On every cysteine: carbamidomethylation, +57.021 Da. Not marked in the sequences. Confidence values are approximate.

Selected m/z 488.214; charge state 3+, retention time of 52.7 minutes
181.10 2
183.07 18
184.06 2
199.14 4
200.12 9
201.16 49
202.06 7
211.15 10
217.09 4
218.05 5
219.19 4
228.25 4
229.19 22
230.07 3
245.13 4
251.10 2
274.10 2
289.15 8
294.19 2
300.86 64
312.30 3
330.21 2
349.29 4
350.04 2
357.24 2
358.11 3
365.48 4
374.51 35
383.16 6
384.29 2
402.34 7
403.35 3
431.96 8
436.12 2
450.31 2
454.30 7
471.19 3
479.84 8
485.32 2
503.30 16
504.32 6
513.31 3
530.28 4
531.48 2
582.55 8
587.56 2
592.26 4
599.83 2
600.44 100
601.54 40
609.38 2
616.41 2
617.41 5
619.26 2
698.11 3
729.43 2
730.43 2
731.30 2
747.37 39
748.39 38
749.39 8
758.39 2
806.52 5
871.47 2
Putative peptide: ENGTGGAEM[+15.9949]APADAR
Confidence in the match: medium
Fragment matches: y2-NH3 = 229.19, y6++ or b3 = 300.86, y7++ = 374.51, b9++ or y4 = 431.96, y6 = 600.44, y6 M+1 = 601.54, y7 = 747.37

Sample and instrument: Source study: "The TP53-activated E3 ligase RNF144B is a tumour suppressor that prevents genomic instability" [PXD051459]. Origin (species): Mus musculus. Recorded for this sample: material: oncogene-expressing (E1A, HRas G12V) mouse embryonic fibroblasts; genotype: control shRNA (Renilla); medium: DMEM with 10% FBS. Peptides were generated by digestion with trypsin. Fragment spectra were generated by HCD and measured on Orbitrap Eclipse. Fragments were measured at unit resolution, so match them within 0.5 m/z.